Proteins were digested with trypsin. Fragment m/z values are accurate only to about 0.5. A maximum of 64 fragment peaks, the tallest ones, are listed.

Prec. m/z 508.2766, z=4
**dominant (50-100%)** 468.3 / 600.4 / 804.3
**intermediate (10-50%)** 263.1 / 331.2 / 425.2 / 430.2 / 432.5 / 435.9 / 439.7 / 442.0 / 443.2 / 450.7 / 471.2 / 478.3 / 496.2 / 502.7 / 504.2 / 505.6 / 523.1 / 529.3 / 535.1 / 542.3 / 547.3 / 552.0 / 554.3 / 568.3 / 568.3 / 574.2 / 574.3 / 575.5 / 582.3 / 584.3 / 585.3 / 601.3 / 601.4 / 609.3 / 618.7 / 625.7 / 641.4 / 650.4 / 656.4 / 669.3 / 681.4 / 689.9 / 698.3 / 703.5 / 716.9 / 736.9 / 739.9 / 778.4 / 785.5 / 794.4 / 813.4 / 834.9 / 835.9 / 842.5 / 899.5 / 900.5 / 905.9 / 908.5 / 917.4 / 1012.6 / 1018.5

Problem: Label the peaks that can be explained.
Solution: y4 at 529.3; y5 +A at 600.4; y6 +K(+114.04) at 842.5; y7 +G at 899.5; y8 +I at 1012.6; y9(2+) +A at 542.3; y14(2+) at 834.9; y15(2+) +F at 908.5; b9 at 1018.5; y5 13C at 601.3; y7 13C at 900.5

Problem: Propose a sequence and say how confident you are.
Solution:
#1 LTFDC(+57.02)RPGAIGK(+114.04)ALQLR	99%

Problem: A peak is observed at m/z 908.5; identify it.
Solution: m/z: 908.5 | Ion: y15(2+) | Description: the last 15 residues (FDCRPGAIGKALQLR), charge 2+

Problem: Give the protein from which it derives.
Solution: methionine adenosyltransferase (MATX, D7PVZ2), residues 393 to 409.

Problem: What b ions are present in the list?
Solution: b9.

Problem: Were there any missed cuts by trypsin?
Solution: Count: 0.